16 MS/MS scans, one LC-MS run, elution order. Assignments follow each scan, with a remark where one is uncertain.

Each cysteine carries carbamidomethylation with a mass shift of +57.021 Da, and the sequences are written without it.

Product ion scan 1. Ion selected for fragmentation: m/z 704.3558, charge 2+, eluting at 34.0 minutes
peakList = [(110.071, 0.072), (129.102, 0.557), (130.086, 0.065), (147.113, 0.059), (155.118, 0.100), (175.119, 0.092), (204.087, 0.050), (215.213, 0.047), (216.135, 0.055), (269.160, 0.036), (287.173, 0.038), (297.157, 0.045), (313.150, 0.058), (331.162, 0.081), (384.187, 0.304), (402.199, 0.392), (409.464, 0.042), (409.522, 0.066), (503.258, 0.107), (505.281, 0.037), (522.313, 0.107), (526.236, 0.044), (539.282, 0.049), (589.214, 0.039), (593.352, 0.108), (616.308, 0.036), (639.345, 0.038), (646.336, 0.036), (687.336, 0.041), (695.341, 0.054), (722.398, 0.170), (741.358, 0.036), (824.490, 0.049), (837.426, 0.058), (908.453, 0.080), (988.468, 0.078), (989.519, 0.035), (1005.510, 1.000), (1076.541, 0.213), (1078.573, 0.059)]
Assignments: 175.119 is y1 | 522.313 is y4 | 593.352 is y5 | 722.398 is y6 | 837.426 is y7 | 908.453 is y8 | 1005.510 is y9 | 503.258 is y9^2 | 1076.541 is y10 | 646.336 is y12^2 | 331.162 is b3 | 402.199 is b4 | 505.281 is y4-NH3 | 313.150 is b3-H2O | 384.187 is b4-H2O | 695.341 is precursor-NH3^2 | 216.135 is internal-SK | 269.160 is internal-SKA-H2O | 287.173 is internal-SKA | 110.071 is imm. H
Interpretation: DSKAPADEAPIHR picked at isotope +1 (confidence 0.99)
Backbone bonds with an ion: 9 of 12

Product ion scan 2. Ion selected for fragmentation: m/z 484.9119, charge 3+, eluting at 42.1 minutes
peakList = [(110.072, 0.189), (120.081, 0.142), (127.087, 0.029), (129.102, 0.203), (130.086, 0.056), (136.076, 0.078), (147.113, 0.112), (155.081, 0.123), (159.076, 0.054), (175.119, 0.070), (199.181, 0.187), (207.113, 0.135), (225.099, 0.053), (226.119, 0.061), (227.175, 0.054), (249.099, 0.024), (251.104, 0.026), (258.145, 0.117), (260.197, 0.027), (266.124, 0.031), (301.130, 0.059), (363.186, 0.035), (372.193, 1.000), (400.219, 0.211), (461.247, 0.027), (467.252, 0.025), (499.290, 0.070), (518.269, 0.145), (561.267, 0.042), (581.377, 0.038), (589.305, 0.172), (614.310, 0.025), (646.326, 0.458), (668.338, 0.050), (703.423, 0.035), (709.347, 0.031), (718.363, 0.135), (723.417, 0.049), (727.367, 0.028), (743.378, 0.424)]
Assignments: 147.113 is y1 | 260.197 is y2 | 727.367 is y7 | 225.099 is b2 | 129.102 is y1-H2O | 130.086 is y1-NH3 | 561.267 is b6-H2O | 110.072 is imm. H | 120.081 is imm. F
Interpretation: SHTGPVFSAGHDLK (confidence 0.60)

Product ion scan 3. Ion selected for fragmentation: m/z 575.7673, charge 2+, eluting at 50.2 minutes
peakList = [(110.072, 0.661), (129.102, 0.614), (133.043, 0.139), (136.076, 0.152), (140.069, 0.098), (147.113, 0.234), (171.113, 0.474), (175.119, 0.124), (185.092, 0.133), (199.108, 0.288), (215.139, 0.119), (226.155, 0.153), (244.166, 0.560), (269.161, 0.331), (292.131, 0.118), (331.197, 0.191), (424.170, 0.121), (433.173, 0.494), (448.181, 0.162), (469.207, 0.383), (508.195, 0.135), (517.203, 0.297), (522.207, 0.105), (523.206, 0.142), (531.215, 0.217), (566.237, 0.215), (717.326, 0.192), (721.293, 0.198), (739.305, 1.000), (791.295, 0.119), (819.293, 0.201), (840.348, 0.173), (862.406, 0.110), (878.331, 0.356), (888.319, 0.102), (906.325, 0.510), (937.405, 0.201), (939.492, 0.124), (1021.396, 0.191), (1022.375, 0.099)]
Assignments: 269.161 is y2 | 862.406 is y7 | 433.173 is b7-NH3^2 | 133.043 is a1 | 110.072 is imm. H | 136.076 is imm. Y
Interpretation: CKDDVYTHL (confidence 0.15); KCEFFTYR (confidence 0.10)
Another sequence also explains some of the peaks.

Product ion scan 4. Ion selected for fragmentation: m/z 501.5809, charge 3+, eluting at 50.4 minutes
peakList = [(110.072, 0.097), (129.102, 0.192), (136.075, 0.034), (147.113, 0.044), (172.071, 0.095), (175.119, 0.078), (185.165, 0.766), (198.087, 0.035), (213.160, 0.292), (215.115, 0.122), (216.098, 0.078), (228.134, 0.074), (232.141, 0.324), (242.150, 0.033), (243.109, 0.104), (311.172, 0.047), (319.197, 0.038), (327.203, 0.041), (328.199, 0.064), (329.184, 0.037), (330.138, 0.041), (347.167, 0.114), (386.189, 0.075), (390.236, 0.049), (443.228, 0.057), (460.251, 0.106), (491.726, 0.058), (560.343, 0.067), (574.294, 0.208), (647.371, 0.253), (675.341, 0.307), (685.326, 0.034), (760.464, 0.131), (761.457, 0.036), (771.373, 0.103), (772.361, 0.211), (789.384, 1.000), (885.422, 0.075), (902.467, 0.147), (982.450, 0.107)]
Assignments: 175.119 is y1 | 232.141 is y2 | 347.167 is y3 | 675.341 is y7 | 172.071 is b2 | 443.228 is b5 | 885.422 is b10 | 215.115 is y2-NH3 | 330.138 is y3-NH3 | 772.361 is y8-H2O | 198.087 is internal-SAG-H2O | 216.098 is internal-SAG | 329.184 is internal-GLSA
Interpretation: NGLSAGGRDGLSADGR (confidence 0.90)
Precursor error: -1.6 ppm; Backbone bonds with an ion: 7 of 15

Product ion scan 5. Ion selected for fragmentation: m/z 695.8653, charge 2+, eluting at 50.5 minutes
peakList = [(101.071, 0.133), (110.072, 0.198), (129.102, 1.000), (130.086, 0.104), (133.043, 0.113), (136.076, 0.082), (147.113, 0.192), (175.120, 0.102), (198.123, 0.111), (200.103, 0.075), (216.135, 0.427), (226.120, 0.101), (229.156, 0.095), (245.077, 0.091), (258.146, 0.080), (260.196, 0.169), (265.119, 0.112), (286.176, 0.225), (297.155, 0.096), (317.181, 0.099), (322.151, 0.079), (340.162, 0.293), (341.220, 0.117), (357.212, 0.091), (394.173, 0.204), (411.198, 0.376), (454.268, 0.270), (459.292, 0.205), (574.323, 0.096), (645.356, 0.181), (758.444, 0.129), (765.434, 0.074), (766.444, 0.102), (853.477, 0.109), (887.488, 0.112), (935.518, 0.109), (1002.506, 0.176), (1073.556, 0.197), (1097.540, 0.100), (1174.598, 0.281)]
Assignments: 147.113 is y1 | 260.196 is y2 | 459.292 is y4 | 574.323 is y5 | 645.356 is y6 | 758.444 is y7 | 887.488 is y8 | 1002.506 is y9 | 1073.556 is y10 | 1174.598 is y11 | 216.135 is b2 | 317.181 is b3 | 129.102 is y1-H2O | 130.086 is y1-NH3 | 198.123 is b2-H2O | 101.071 is imm. Q
Interpretation: SKTADEIADAQLK picked at isotope +1 (confidence 0.99)
Backbone bonds with an ion: 10 of 12

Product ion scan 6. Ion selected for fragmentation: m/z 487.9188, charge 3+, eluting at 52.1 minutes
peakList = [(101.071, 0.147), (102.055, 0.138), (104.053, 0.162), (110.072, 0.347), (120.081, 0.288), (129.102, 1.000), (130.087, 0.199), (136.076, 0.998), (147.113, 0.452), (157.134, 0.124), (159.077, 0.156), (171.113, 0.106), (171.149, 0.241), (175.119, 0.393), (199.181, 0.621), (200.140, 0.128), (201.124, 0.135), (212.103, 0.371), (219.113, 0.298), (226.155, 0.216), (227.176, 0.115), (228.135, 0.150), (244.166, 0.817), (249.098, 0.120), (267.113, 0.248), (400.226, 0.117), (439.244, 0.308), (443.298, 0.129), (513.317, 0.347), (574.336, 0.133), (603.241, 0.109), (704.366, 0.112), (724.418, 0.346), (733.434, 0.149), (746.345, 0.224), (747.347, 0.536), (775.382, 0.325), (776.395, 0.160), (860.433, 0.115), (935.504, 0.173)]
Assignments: 147.113 is y1 | 244.166 is y2 | 443.298 is y4 | 574.336 is y5 | 129.102 is y1-H2O | 130.087 is y1-NH3 | 226.155 is y2-H2O | 267.113 is a2 | 102.055 is imm. E | 104.053 is imm. M | 110.072 is imm. H | 136.076 is imm. Y
Interpretation: YMEHLNVMAKPK picked at isotope +1 (confidence 0.90)
Backbone bonds with an ion: 4 of 11

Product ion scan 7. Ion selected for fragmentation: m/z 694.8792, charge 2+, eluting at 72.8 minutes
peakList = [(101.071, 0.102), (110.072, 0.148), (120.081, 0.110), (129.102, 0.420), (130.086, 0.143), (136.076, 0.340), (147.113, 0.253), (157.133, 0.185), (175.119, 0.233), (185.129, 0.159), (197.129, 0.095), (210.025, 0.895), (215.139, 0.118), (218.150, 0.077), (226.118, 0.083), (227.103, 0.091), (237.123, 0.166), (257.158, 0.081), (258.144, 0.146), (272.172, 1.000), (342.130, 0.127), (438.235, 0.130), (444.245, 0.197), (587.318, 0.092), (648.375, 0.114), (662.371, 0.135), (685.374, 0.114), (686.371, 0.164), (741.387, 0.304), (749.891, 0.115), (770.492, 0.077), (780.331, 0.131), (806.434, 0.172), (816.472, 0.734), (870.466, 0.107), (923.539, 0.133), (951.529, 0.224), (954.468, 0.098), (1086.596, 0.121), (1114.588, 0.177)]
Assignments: 147.113 is y1 | 438.235 is y3 | 648.375 is y5 | 741.387 is b6 | 951.529 is b8 | 1114.588 is b9 | 129.102 is y1-H2O | 130.086 is y1-NH3 | 258.144 is y2-NH3 | 215.139 is a2 | 1086.596 is a9 | 686.371 is precursor-NH3^2 | 101.071 is imm. Q | 136.076 is imm. Y
Interpretation: D(+14.02)LNLRDPIYQK (confidence 0.15); DLNLRD(+14.02)PIYQK (confidence 0.15); DLNLR(+14.02)DPIYQK (confidence 0.05)
Same sequence; the site is what is uncertain.

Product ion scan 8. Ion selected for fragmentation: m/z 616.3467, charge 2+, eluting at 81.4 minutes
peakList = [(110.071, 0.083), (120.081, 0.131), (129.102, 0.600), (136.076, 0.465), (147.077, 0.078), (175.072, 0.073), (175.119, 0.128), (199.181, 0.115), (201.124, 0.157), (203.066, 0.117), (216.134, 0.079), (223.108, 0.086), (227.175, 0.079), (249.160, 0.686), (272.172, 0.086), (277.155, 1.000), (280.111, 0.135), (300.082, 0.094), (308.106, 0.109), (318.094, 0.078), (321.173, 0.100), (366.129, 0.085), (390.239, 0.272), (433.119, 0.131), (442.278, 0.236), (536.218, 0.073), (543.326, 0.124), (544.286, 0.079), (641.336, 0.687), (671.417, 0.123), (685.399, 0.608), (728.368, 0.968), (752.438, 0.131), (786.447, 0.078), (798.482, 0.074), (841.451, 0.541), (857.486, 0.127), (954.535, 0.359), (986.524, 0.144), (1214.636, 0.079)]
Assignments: 175.119 is y1 | 272.172 is y2 | 544.286 is y5 | 641.336 is y6 | 321.173 is y6^2 | 728.368 is y7 | 841.451 is y8 | 954.535 is y9 | 277.155 is b2 | 390.239 is b3 | 249.160 is a2 | 199.181 is internal-LI-CO | 201.124 is internal-IS | 227.175 is internal-LI | 136.076 is imm. Y
Interpretation: LYLISPGSQPR picked at isotope +1 (confidence 0.99)
Backbone bonds with an ion: 7 of 10

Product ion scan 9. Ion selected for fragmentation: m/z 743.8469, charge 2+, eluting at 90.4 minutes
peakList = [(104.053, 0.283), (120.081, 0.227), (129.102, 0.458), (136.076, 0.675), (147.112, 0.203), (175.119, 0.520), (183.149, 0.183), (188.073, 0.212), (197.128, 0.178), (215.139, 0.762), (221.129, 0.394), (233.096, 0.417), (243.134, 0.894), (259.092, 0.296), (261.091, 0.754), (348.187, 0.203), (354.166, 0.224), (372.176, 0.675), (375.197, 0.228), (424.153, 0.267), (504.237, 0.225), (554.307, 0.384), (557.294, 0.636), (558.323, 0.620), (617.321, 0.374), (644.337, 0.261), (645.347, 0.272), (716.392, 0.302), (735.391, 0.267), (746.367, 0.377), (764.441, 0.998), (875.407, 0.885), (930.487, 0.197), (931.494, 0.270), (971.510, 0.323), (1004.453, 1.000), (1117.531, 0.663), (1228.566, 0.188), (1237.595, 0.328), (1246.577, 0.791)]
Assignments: 147.112 is y1 | 348.187 is y3 | 558.323 is y5 | 716.392 is y7 | 930.487 is y9 | 261.091 is b2 | 424.153 is b3 | 129.102 is y1-H2O | 233.096 is a2 | 104.053 is imm. M | 136.076 is imm. Y | 931.494 is y9 isotope
Interpretation: MEYMDVGTPLSNK picked at isotope +2 (confidence 0.99)
Backbone bonds with an ion: 7 of 12

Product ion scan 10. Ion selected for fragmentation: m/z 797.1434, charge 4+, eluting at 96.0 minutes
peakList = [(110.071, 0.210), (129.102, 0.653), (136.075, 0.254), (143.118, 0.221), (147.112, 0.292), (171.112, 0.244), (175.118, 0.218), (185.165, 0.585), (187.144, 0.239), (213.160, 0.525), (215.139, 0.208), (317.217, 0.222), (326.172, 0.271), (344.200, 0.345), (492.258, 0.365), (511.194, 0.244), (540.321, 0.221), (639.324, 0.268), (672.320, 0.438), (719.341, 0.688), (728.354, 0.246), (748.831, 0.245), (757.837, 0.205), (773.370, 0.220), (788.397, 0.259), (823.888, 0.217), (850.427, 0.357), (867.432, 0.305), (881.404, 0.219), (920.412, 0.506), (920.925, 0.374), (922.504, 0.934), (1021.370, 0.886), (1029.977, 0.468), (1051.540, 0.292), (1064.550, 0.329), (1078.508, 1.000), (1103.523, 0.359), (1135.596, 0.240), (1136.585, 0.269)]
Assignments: 147.112 is y1 | 773.370 is y13^2 | 823.888 is y14^2 | 881.404 is y15^2 | 1029.977 is y18^2 | 1078.508 is y19^2 | 719.341 is y19^3 | 213.160 is b2 | 344.200 is b3 | 129.102 is y1-H2O | 540.321 is b5-H2O | 185.165 is a2 | 136.075 is imm. Y
Interpretation: VLMLTLQNDPPSLDTGAEDKDQYKNYSK picked at isotope +2 (confidence 0.80); VLMLTLQN(+0.98)DPPSLDTGAEDKDQYKNYSK picked at isotope +1 (confidence 0.05)
Deamidation and a 13C precursor both add about 1 Da.

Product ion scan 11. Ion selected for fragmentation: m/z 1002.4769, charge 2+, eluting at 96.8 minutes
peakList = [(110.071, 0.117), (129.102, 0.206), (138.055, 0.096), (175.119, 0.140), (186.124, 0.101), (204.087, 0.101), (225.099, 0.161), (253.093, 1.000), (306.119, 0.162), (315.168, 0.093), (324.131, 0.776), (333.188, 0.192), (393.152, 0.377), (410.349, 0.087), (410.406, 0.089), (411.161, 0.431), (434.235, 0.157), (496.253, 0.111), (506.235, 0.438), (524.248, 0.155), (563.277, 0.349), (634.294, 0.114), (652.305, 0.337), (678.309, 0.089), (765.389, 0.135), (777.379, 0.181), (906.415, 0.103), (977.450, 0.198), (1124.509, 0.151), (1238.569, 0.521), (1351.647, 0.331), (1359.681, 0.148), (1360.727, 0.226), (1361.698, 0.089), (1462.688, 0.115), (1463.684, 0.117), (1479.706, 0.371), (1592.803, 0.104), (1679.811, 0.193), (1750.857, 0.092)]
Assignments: 175.119 is y1 | 333.188 is y3 | 434.235 is y4 | 563.277 is y5 | 678.309 is y6 | 777.379 is y7 | 906.415 is y8 | 977.450 is y9 | 1238.569 is y11 | 1351.647 is y12 | 1479.706 is y13 | 1592.803 is y14 | 1679.811 is y15 | 1750.857 is y16 | 253.093 is b2 | 324.131 is b3 | 411.161 is b4 | 524.248 is b5 | 652.305 is b6 | 765.389 is b7 | 1462.688 is y13-NH3 | 306.119 is b3-H2O | 393.152 is b4-H2O | 506.235 is b5-H2O | 634.294 is b6-H2O | 225.099 is a2 | 496.253 is a5 | 110.071 is imm. H | 1463.684 is y13-NH3 isotope
Interpretation: DHASIQINFAEVDETTGR picked at isotope +1 (confidence 0.99)
Backbone bonds with an ion: 14 of 17

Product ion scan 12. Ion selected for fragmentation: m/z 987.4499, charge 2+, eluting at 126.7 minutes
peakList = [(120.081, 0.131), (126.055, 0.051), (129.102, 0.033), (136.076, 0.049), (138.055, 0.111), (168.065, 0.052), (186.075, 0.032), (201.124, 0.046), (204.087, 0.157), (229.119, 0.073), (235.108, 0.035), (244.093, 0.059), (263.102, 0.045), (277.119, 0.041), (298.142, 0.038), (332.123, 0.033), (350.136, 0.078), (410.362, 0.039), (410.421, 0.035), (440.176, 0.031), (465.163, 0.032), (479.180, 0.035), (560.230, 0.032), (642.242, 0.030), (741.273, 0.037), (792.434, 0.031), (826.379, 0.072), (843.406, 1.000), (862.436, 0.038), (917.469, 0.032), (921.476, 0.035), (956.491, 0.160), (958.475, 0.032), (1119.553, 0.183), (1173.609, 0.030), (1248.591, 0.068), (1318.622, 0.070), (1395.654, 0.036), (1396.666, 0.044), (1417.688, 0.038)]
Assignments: 843.406 is y8 | 956.491 is y9 | 1119.553 is y10 | 1248.591 is y11 | 1395.654 is y12 | 229.119 is b2 | 826.379 is y8-NH3 | 560.230 is b5-H2O | 201.124 is a2 | 235.108 is internal-FS | 263.102 is internal-DF | 277.119 is internal-FE | 332.123 is internal-DFS-H2O | 350.136 is internal-DFS | 465.163 is internal-DFSD | 479.180 is internal-SDFE | 120.081 is imm. F | 136.076 is imm. Y | 1396.666 is y12 isotope
Interpretation: IDFSDFEYIPNNTANGR picked at isotope +1 (confidence 0.90)
Backbone bonds with an ion: 6 of 16

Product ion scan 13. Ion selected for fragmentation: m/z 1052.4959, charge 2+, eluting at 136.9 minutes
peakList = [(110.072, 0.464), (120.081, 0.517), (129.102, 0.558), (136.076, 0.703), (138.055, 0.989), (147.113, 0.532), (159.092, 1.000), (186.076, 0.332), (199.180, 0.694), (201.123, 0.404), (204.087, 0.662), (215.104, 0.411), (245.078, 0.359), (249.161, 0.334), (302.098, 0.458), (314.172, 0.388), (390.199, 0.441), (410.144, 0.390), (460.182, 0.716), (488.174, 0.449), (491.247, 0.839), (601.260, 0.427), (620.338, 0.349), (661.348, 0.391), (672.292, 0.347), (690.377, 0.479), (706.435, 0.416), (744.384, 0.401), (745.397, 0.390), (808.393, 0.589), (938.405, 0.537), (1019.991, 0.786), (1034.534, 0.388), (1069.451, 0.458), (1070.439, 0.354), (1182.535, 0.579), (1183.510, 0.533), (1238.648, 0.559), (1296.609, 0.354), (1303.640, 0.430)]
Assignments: 147.113 is y1 | 390.199 is y3 | 491.247 is y4 | 661.348 is y6 | 808.393 is y7 | 245.078 is b2 | 302.098 is b3 | 488.174 is b4 | 601.260 is b5 | 672.292 is b6 | 938.405 is b8 | 1069.451 is b9 | 1182.535 is b10 | 129.102 is y1-H2O | 744.384 is y7-CH4SO | 460.182 is a4 | 314.172 is internal-LAE | 110.072 is imm. H | 159.092 is imm. W
Interpretation: DEGWLAEHMLIM(+15.99)GLTNEK picked at isotope +1 (confidence 0.99)
Backbone bonds with an ion: 13 of 17

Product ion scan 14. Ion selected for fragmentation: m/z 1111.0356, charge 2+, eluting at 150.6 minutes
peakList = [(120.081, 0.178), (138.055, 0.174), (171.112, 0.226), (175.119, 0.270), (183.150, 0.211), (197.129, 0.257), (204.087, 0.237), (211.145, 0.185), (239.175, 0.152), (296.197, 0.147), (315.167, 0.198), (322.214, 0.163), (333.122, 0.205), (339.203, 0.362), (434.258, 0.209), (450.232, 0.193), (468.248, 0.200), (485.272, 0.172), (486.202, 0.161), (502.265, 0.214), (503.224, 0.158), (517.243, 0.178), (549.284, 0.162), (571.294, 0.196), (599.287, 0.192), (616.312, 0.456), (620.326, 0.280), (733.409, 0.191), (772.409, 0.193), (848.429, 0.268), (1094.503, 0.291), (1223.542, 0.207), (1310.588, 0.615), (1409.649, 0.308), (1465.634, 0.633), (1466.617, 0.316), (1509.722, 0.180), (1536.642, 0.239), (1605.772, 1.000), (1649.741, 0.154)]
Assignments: 434.258 is y4 | 549.284 is y5 | 620.326 is y6 | 1094.503 is y10 | 1223.542 is y11 | 1409.649 is y13 | 1605.772 is y15 | 171.112 is b2 | 485.272 is b5 | 616.312 is b6 | 468.248 is b5-NH3 | 599.287 is b6-NH3 | 296.197 is internal-PVV | 315.167 is internal-LSN | 333.122 is internal-SNM
Interpretation: VALSNMPVVSET(+27.99)EDTADSSLK (confidence 0.20); VALSNMPVVSETEDT(+27.99)ADSSLK (confidence 0.20)
Same sequence; the site is what is uncertain.

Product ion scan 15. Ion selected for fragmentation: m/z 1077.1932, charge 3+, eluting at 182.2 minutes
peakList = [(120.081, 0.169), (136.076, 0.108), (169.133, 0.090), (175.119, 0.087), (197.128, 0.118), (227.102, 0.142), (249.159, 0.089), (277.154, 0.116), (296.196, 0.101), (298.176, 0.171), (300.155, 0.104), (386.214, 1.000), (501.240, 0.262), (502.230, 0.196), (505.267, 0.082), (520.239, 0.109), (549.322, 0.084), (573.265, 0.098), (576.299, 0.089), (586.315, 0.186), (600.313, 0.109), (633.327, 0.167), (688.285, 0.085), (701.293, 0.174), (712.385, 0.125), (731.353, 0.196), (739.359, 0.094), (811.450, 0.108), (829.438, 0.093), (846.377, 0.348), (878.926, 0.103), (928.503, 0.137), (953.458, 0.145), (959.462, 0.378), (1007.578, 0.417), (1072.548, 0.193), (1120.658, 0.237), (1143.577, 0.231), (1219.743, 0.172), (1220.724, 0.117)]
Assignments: 175.119 is y1 | 386.214 is y3 | 501.240 is y4 | 600.313 is y5 | 731.353 is y6 | 846.377 is y7 | 959.462 is y8 | 1072.548 is y9 | 1143.577 is y10 | 169.133 is internal-PV-CO | 197.128 is internal-PV | 227.102 is internal-PE | 296.196 is internal-PVV | 502.230 is internal-PEFQ | 573.265 is internal-PEFQA | 120.081 is imm. F
Interpretation: ALGCDLPVVEEGQVDPEFQAILDMVDPNR picked at isotope +3 (confidence 0.90)
Backbone bonds with an ion: 9 of 28

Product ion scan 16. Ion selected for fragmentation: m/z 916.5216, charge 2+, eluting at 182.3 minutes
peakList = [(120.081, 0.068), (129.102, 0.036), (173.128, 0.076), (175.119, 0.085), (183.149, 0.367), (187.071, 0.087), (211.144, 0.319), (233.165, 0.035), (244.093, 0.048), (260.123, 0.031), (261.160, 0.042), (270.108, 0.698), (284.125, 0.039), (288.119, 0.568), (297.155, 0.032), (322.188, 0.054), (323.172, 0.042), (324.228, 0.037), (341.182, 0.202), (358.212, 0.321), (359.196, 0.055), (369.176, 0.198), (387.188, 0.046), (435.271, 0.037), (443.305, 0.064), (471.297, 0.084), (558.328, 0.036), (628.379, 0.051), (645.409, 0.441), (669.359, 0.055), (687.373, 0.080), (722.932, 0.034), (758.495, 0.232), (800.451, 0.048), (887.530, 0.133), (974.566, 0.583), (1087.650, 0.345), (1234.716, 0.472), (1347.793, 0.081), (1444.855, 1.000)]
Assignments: 175.119 is y1 | 322.188 is y2 | 435.271 is y3 | 645.409 is y5 | 758.495 is y6 | 887.530 is y7 | 974.566 is y8 | 1087.650 is y9 | 1234.716 is y10 | 1347.793 is y11 | 1444.855 is y12 | 722.932 is y12^2 | 187.071 is b2 | 288.119 is b3 | 387.188 is b4 | 628.379 is y5-NH3 | 270.108 is b3-H2O | 369.176 is b4-H2O | 260.123 is a3 | 183.149 is internal-PI-CO | 211.144 is internal-PI | 233.165 is internal-IF-CO | 261.160 is internal-IF | 324.228 is internal-IPL | 358.212 is internal-PIF | 471.297 is internal-PIFL | 558.328 is internal-PIFLS | 687.373 is internal-PIFLSE | 120.081 is imm. F
Interpretation: ADTVPIFLSEIPLLFR picked at isotope +1 (confidence 0.99)
Backbone bonds with an ion: 13 of 15

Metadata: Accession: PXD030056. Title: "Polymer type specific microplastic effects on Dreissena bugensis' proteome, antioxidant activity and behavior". Origin (species): Dreissena rostriformis bugensis. Experimental condition: material: digestive gland. Protease used: trypsin. The peptides were measured on Q Exactive HF-X.